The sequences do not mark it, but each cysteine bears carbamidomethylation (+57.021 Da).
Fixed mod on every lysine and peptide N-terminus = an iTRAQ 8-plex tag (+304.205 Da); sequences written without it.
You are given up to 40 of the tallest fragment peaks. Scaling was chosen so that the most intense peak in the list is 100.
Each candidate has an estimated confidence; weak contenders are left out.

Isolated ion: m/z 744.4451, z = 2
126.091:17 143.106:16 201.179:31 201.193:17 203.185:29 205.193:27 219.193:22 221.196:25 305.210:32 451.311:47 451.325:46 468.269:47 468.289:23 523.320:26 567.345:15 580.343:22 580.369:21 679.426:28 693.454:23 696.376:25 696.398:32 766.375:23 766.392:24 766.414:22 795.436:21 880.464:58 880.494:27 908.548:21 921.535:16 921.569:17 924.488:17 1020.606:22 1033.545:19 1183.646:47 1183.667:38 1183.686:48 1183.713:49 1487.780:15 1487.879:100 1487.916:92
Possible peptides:
* YVEVLEK	very high
Formula: C55[13C]14H114N14[15N]2O19; Theoretical neutral mass: 1486.8857 Da; Precursor mass error: -6.7 ppm; Matched intensity: 26%; Bonds covered: 6 of 6; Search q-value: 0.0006; Taxon: Felis catus; Precursor neutral mass: 1486.876 Da; Residues whose order the peaks leave open: none
Peak annotations: 1487.916 [p+]; 468.269 [b1+]; 451.325 [y1+]; 696.376 [b3+]; 693.454 [y3+]; 1020.606 [y6+]; 580.369 [y2+]; 908.548 [b5+]; 921.569 [y5+]; 567.345 [b2+]

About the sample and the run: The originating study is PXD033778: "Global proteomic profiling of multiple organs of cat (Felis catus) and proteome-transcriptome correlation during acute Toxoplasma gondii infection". Organism(s): Felis catus. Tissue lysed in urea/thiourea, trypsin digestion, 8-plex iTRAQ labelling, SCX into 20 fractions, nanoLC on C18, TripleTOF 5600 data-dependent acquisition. Experimental condition: time: 7 days post-infection. The digestion used trypsin. The mass spectrometer was TripleTOF 5600.